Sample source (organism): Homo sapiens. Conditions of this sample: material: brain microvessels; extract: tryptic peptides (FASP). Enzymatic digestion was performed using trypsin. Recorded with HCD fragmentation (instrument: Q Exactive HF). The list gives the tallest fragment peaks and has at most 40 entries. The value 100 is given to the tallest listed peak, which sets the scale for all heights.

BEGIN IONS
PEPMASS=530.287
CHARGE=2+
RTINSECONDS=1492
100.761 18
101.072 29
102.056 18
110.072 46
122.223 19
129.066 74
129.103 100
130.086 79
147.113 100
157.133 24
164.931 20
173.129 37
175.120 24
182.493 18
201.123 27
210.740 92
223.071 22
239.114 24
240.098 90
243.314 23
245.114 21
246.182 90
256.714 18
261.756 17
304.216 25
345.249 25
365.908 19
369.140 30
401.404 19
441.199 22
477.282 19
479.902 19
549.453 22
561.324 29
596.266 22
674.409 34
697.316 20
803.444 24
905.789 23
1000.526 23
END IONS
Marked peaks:
mz,ion
147.113,y1
129.103,y1-H2O
240.098,b2-NH3
246.182,y2
130.086,y1-NH3
173.129,internal TV-CO
674.409,y6
369.140,b3-NH3
561.324,y5
101.072,a1
201.123,internal TV
345.249,y3
239.114,b2-H2O
803.444,y7
596.266,b5-H2O
697.316,b6-H2O
102.056,E immonium
Top hit: QQELDTVVK (near certain)
Mods: none | Elemental formula: C45H78N12O17 | Share of listed intensity explained: 55% | Cleavages seen: 6 of 8 | Protein's organism: Homo sapiens | Termini: one end was not made by the enzyme